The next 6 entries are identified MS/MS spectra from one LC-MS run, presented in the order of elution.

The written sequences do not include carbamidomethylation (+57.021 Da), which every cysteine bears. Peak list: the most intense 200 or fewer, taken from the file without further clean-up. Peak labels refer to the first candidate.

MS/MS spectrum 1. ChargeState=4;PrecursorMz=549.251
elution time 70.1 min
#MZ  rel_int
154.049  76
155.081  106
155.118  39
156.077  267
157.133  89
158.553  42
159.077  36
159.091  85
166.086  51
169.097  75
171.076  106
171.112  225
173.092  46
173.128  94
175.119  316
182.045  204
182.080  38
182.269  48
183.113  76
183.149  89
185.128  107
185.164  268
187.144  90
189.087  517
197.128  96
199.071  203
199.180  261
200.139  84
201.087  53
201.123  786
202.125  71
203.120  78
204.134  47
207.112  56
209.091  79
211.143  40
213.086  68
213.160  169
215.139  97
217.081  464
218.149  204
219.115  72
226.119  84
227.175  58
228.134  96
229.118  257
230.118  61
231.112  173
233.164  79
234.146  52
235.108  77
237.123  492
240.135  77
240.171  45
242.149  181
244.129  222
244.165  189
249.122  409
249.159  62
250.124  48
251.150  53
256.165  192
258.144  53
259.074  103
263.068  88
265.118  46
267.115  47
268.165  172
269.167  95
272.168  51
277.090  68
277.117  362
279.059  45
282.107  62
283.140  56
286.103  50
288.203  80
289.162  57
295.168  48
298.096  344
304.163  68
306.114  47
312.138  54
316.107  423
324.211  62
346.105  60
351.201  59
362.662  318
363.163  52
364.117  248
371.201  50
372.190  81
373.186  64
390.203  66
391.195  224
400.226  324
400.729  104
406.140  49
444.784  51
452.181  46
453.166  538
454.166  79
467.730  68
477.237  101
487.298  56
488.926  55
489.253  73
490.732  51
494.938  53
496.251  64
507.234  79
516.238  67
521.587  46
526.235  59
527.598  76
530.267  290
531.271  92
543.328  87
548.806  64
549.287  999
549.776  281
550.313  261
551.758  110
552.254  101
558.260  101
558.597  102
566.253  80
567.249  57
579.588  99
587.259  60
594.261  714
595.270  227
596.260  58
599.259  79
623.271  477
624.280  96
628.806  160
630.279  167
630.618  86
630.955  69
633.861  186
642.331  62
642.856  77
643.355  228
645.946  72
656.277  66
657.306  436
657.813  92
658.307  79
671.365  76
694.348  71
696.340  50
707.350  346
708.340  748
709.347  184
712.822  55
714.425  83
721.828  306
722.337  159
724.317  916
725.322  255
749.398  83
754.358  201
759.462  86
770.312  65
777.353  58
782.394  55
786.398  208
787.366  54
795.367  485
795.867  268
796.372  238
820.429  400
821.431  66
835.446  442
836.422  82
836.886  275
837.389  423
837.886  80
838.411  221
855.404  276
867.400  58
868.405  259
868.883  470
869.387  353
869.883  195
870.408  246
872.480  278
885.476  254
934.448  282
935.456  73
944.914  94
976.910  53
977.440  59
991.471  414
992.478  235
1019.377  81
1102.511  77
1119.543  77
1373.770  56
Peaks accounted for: {"156.08": "y(1) +H", "316.11": "y(2) +C", "453.17": "y(3) +H", "566.25": "y(4) +I", "623.27": "y(5) +G", "312.14": "y(5)++", "724.32": "y(6) +T", "362.66": "y(6)++", "837.39": "y(7) +I", "934.45": "y(8) +P", "467.73": "y(8)++", "991.47": "y(9) +G", "496.25": "y(9)++", "1119.54": "y(10) +Q", "628.81": "y(11)++ +H", "657.31": "y(12)++ +G", "721.83": "y(13)++ +E", "795.37": "y(14)++ +F", "868.88": "y(15)++ +M[Oxidation]", "579.59": "y(15)+++", "976.91": "y(17)++ +SE", "242.15": "b(3) +AGI", "298.10": "y(2)-H2O", "1102.51": "y(10)-NH3", "551.76": "y(10)-NH3++", "712.82": "y(13)-H2O++", "836.89": "y(15)-CH4SO++", "587.26": "b(6)-H2O", "777.35": "b(15)-H2O++", "240.14": "GIS-H2O internal", "258.14": "GIS internal", "268.17": "GPI internal", "283.14": "QGP internal", "346.11": "SEM[Oxidation]-H2O internal", "364.12": "SEM[Oxidation] internal", "363.16": "y(6)++ isotope", "454.17": "y(3) isotope", "657.81": "y(12)++ isotope", "725.32": "y(6) isotope", "795.87": "y(14)++ isotope", "796.37": "y(14)++ 2nd isotope", "869.39": "y(15)++ isotope", "869.88": "y(15)++ 2nd isotope", "935.46": "y(8) isotope", "992.48": "y(9) isotope"}
Ranked matches: {"AGISEM[Oxidation]FEGHQGPITGIHCH": "confident, 99%"}

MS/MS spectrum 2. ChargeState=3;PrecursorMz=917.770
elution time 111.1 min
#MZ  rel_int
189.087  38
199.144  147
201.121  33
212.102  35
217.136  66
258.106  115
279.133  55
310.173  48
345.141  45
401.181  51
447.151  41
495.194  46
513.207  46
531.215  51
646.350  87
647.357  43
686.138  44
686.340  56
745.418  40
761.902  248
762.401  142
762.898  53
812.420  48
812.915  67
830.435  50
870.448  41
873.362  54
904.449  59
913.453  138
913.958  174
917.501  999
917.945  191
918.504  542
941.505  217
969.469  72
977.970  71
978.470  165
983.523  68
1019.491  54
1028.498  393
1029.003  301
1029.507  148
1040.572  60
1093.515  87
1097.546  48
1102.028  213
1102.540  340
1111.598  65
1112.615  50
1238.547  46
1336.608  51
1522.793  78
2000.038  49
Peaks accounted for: {"646.35": "y(5)", "745.42": "y(6) +V", "983.52": "y(8) +TH", "1522.79": "y(13)", "761.90": "y(13)++", "812.42": "y(14)++ +T", "913.45": "y(16)++ +SD", "977.97": "y(17)++ +E", "1028.50": "y(18)++ +T", "1102.03": "y(19)++ +F", "189.09": "b(2) +ST", "904.45": "y(16)-H2O++", "969.47": "y(17)-NH3++", "1019.49": "y(18)-H2O++", "1093.52": "y(19)-NH3++", "258.11": "b(3)-H2O", "345.14": "b(4)-H2O", "531.22": "b(5)-H2O", "201.12": "VT internal", "647.36": "y(5) isotope", "762.40": "y(13)++ isotope", "762.90": "y(13)++ 2nd isotope", "812.92": "y(14)++ isotope", "913.96": "y(16)++ isotope", "1029.00": "y(18)++ isotope", "1029.51": "y(18)++ 2nd isotope"}
Ranked matches: {"STSSWFTESDTPQTNVTHVTQLER": "probable, 90%"}

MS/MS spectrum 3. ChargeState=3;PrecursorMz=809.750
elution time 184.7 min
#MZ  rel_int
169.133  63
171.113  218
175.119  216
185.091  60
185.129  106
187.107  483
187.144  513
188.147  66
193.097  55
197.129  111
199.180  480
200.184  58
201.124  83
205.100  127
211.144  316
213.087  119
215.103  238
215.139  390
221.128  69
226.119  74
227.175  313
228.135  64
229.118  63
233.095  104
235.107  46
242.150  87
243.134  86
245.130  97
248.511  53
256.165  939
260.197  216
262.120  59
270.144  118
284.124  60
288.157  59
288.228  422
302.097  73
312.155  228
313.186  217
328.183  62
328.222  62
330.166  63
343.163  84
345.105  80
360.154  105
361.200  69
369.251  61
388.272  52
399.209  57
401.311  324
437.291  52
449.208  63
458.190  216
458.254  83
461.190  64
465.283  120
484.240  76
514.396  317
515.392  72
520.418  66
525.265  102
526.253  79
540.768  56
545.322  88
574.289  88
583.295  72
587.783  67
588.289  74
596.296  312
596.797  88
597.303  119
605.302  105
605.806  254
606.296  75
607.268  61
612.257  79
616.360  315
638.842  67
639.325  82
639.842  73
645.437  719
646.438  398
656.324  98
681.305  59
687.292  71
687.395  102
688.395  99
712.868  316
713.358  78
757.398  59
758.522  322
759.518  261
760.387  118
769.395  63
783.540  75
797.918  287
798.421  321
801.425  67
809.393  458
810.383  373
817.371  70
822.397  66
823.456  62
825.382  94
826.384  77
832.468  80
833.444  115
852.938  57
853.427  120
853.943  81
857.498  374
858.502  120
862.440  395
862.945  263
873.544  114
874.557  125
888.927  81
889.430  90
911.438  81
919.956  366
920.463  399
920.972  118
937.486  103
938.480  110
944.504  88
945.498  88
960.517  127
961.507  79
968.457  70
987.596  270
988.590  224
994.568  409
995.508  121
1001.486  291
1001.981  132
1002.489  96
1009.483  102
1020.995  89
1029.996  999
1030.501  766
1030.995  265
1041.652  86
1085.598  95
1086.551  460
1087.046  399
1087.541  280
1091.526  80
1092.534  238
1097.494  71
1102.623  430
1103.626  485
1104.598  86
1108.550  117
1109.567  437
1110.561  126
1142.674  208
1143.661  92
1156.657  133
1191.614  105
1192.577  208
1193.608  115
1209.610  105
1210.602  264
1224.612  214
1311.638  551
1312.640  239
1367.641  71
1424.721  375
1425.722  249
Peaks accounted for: {"175.12": "y(1) +R", "361.20": "y(2) +W", "545.32": "y(4) +AL", "616.36": "y(5) +A", "687.40": "y(6) +A", "857.50": "y(8) +GL", "994.57": "y(9) +H", "1224.61": "y(11) +DD", "1311.64": "y(12) +S", "656.32": "y(12)++", "1424.72": "y(13) +L", "712.87": "y(13)++", "797.92": "y(15)++ +GI", "862.44": "y(16)++ +E", "919.96": "y(17)++ +D", "1001.49": "y(18)++ +Y", "1030.00": "y(19)++ +G", "1086.55": "y(20)++ +L", "256.17": "b(3) +AAI", "369.25": "b(4) +L", "853.43": "y(16)-H2O++", "911.44": "y(17)-NH3++", "1021.00": "y(19)-H2O++", "242.15": "GLA internal", "302.10": "DEG internal", "313.19": "GLAA internal", "798.42": "y(15)++ isotope", "858.50": "y(8) isotope", "862.95": "y(16)++ isotope", "920.46": "y(17)++ isotope", "920.97": "y(17)++ 2nd isotope", "1001.98": "y(18)++ isotope", "1002.49": "y(18)++ 2nd isotope", "1030.50": "y(19)++ isotope", "1031.00": "y(19)++ 2nd isotope", "1087.05": "y(20)++ isotope", "1087.54": "y(20)++ 2nd isotope", "1312.64": "y(12) isotope", "1425.72": "y(13) isotope"}
Ranked matches: {"AAILGYDEGILSDDHGLAAALWR": "confident, 99%"}

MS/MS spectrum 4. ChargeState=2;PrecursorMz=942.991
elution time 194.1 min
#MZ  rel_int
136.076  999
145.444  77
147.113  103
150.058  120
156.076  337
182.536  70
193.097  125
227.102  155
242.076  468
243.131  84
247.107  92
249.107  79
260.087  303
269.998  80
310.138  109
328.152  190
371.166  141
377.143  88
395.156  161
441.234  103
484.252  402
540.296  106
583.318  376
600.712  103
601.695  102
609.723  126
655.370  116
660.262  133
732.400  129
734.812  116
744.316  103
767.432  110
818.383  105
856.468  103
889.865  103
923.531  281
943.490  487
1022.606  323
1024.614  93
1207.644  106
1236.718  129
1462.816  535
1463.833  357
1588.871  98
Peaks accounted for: {"156.08": "y(1) +H", "371.17": "y(3) +SQ", "484.25": "y(4) +L", "583.32": "y(5) +V", "923.53": "y(8) +NLI", "1022.61": "y(9) +V", "1236.72": "y(11) +TL", "1462.82": "y(13) +PE", "260.09": "b(3) +DSG", "242.08": "b(3)-H2O", "227.10": "PE internal", "310.14": "PET-H2O internal", "328.15": "PET internal", "441.23": "PETL internal", "136.08": "Imm-Y"}
Ranked matches: {"DSGYPETLVNLIVLSQH": "confident, 99%"}

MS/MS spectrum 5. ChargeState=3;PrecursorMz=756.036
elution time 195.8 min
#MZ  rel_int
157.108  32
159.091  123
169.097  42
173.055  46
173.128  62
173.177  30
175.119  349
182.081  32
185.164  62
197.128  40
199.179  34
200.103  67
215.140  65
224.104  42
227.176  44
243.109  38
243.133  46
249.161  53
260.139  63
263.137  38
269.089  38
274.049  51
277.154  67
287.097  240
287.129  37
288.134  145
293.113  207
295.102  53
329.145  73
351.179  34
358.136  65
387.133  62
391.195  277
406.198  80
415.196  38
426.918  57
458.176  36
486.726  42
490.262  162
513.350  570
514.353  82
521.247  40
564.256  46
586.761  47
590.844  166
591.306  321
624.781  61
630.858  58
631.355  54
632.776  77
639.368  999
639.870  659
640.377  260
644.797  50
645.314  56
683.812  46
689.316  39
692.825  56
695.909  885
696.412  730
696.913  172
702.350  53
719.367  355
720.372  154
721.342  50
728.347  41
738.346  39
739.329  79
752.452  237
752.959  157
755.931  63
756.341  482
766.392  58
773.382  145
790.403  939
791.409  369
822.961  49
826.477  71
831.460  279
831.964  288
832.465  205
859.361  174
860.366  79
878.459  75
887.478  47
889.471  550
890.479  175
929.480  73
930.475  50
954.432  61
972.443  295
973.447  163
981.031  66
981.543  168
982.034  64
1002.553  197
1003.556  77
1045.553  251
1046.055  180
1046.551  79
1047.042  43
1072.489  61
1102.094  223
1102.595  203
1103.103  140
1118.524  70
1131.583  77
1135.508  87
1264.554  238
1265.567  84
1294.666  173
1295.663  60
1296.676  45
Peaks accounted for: {"175.12": "y(1) +R", "391.20": "y(3) +SE", "490.26": "y(4) +V", "591.31": "y(5) +T", "719.37": "y(6) +Q", "790.40": "y(7) +A", "889.47": "y(8) +V", "1002.55": "y(9) +L", "1131.58": "y(10) +E", "1294.67": "y(11) +Y", "288.13": "b(2) +TW", "859.36": "b(7)", "972.44": "b(8) +I", "1135.51": "b(9) +Y", "1264.55": "b(10) +E", "157.11": "y(1)-H2O", "287.13": "y(2)-NH3", "702.35": "y(6)-NH3", "351.18": "y(6)-H2O++", "773.38": "y(7)-NH3", "954.43": "b(8)-H2O", "260.14": "a(2)", "200.10": "AQ internal", "215.14": "EL-CO internal", "243.13": "EL internal", "249.16": "IY-CO internal", "277.15": "IY internal", "293.11": "YE internal", "329.15": "QEA internal", "406.20": "IYE internal", "159.09": "Imm-W", "720.37": "y(6) isotope", "791.41": "y(7) isotope", "860.37": "b(7) isotope", "890.48": "y(8) isotope", "973.45": "b(8) isotope", "1003.56": "y(9) isotope", "1265.57": "b(10) isotope", "1295.66": "y(11) isotope", "1296.68": "y(11) 2nd isotope"}
Ranked matches: {"TWDQEAQIYELVAQTVSER": "confident, 99%"}

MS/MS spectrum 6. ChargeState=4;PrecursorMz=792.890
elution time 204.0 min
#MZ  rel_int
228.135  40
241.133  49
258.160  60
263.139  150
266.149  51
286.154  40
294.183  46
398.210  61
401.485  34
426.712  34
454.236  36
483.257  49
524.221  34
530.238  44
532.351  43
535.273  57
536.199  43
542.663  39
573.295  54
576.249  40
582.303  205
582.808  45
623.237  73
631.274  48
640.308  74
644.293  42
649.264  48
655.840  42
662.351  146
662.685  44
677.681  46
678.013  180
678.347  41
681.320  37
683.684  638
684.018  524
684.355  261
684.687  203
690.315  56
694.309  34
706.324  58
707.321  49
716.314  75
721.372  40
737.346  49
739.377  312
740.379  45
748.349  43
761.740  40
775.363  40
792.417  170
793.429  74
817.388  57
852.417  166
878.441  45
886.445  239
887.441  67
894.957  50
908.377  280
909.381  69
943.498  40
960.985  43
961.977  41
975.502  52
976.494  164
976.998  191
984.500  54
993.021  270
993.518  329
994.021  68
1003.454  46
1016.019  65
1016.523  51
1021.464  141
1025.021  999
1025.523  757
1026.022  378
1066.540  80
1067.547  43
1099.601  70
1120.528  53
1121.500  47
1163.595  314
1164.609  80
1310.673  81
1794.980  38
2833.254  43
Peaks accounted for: {"398.21": "y(3) +HNK", "535.27": "y(4) +H", "852.42": "y(7) +GIM[Oxidation]", "426.71": "y(7)++", "483.26": "y(8)++ +L", "1066.54": "y(9) +T", "1163.60": "y(10) +P", "582.30": "y(10)++", "1310.67": "y(11) +F", "655.84": "y(11)++", "976.49": "y(17)++", "1025.02": "y(18)++ +P", "683.68": "y(18)+++", "286.15": "b(2) +WV", "706.32": "b(6)", "908.38": "b(8) +SD", "1021.46": "b(9) +I", "1120.53": "b(10) +V", "1099.60": "y(10)-CH4SO", "573.30": "y(10)-H2O++", "993.02": "y(18)-CH4SO++", "1016.02": "y(18)-H2O++", "1003.45": "b(9)-H2O", "258.16": "a(2)", "266.15": "PPA internal", "294.18": "VPP internal", "536.20": "M[Oxidation]HHN internal", "640.31": "PPASTW internal", "582.81": "y(10)++ isotope", "684.02": "y(18)+++ isotope", "684.36": "y(18)+++ 2nd isotope", "684.69": "y(18)+++ 3rd isotope", "707.32": "b(6) isotope", "909.38": "b(8) isotope", "977.00": "y(17)++ isotope", "993.52": "y(18)-CH4SO++ isotope", "994.02": "y(18)-CH4SO++ 2nd isotope", "1016.52": "y(18)-H2O++ isotope", "1025.52": "y(18)++ isotope", "1026.02": "y(18)++ 2nd isotope", "1067.55": "y(9) isotope"}
Ranked matches: {"WVSFADSDIVPPASTWVFPTLGIM[Oxidation]HHNK": "probable, 90%"}

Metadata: Sample from Homo sapiens. Experimental condition: material: cultured cells; medium: RPMI 1640 with 10% fetal calf serum. Fragmentation mode: HCD.